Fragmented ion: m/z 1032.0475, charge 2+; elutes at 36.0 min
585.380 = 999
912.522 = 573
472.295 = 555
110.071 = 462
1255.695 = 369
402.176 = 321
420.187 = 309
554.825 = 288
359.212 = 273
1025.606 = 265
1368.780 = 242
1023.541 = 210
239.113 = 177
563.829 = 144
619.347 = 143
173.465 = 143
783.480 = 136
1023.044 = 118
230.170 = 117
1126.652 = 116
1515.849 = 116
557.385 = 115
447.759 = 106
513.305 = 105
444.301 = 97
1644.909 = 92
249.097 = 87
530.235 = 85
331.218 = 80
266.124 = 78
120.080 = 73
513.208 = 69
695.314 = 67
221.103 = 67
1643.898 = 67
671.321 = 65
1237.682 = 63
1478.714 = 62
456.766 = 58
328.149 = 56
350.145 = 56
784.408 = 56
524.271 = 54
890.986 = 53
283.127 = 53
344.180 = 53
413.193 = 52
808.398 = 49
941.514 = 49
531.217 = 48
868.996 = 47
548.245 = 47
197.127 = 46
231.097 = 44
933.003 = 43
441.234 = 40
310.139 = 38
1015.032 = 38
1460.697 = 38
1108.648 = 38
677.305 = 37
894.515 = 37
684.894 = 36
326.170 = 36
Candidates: {"[+229.1629]-ELLPTEITELFQHTY": "99%"}
Theoretical neutral mass: 2062.0826 Da
Precursor error: -1.0 ppm
Share of listed intensity explained: 83%
Bonds covered: 13 of 14
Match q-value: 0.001
From protein: 2-isopropylmalate synthase (CTHT_0012270, G0S142)
Organism: Chaetomium thermophilum
Observed mass: 2062.080 Da
Matched peaks:
585.380 = 999 = b3
912.522 = 573 = b6
472.295 = 555 = b2
110.071 = 462 = H immonium
1255.695 = 369 = b9
402.176 = 321 = y3-18
420.187 = 309 = y3
554.825 = 288 = unknown
359.212 = 273 = b1
1025.606 = 265 = b7
1368.780 = 242 = b10
1023.541 = 210 = prec-17^2+
239.113 = 177 = int(HT)
563.829 = 144 = unknown
619.347 = 143 = unknown
173.465 = 143 = unknown
783.480 = 136 = b5
1023.044 = 118 = prec-18^2+
230.170 = 117 = whole tag
1126.652 = 116 = b8
1515.849 = 116 = b11
557.385 = 115 = a3
447.759 = 106 = unknown
513.305 = 105 = unknown
444.301 = 97 = a2
1644.909 = 92 = b12 isotope
249.097 = 87 = unknown
530.235 = 85 = y4-18
331.218 = 80 = a1
266.124 = 78 = int(QH)
120.080 = 73 = F immonium
513.208 = 69 = unknown
695.314 = 67 = y5
221.103 = 67 = int(HT-18)
1643.898 = 67 = b12
671.321 = 65 = int(PTEITE)
1237.682 = 63 = b9-18
1478.714 = 62 = y12
456.766 = 58 = unknown
328.149 = 56 = int(PTE)
350.145 = 56 = unknown
784.408 = 56 = unknown
524.271 = 54 = unknown
890.986 = 53 = b13^2+
283.127 = 53 = y2
344.180 = 53 = int(TEI)
413.193 = 52 = int(FQH)
808.398 = 49 = y6
941.514 = 49 = b14^2+
531.217 = 48 = y4-17
868.996 = 47 = unknown
548.245 = 47 = y4
197.127 = 46 = unknown
231.097 = 44 = int(TE)
933.003 = 43 = b14-17^2+
441.234 = 40 = int(LPTE)
310.139 = 38 = int(PTE-18)
1015.032 = 38 = unknown
1460.697 = 38 = y12-18
1108.648 = 38 = b8-18
677.305 = 37 = y5-18
894.515 = 37 = b6-18
684.894 = 36 = unknown
326.170 = 36 = int(TEI-18)

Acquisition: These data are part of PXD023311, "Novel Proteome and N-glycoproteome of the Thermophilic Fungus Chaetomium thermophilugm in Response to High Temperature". The sample material stems from Thermochaetoides thermophila. Experimental condition: strain: CGMCC 3.17990; material: mycelium; medium: CCM medium; time: 3 days growth; temperature: 30, 50 and 55 °C mixed in one TMT set; fraction: 1. Protease used: trypsin. Note that the data were acquired on Q Exactive Plus with HCD fragmentation.